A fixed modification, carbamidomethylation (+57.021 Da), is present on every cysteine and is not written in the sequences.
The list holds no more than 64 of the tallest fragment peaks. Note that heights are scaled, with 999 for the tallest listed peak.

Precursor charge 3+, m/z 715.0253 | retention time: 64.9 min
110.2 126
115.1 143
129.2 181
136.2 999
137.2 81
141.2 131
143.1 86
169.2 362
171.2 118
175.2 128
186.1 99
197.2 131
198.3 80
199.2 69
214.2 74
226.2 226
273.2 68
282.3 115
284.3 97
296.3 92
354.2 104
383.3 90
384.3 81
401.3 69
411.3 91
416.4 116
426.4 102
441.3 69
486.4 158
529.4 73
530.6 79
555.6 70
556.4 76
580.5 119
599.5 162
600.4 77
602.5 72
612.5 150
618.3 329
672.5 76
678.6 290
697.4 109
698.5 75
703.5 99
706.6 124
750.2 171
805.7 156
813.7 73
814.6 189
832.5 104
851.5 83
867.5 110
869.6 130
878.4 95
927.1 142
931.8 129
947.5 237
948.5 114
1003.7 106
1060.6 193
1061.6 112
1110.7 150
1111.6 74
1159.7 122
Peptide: GAYPQQSMAVASTHDLPTLR (0.99)
Formula: C92H147N27O30S; Calculated mass: 2142.0528 Da; Mass error: +0.6 ppm; Intensity explained: 35%; Bonds covered: 8 of 19; Observed mass: 2142.054 Da
Annotated peaks: y1 at 175.2, y4 at 486.4, y5 at 599.5, y7 at 851.5, y7++ at 426.4, y10 at 1110.7, y14++ at 750.2, y17+++ at 618.3, y18+++ at 672.5, b2 at 129.2, y6-NH3 or y13-H2O++ at 697.4, y13++ or b14-H2O++ at 706.6, immonium H at 110.2, immonium Y at 136.2, y5 isotope at 600.4, y10 isotope at 1111.6

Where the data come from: Conditions of this sample: organism: Salmonella enterica serovar Typhimurium; material: cells; medium: M9CA medium with glucose. Proteolytic enzyme: trypsin. MS/MS acquired on Orbitrap Fusion Lumos. Fragments were measured at unit resolution, so match them within 0.5 m/z.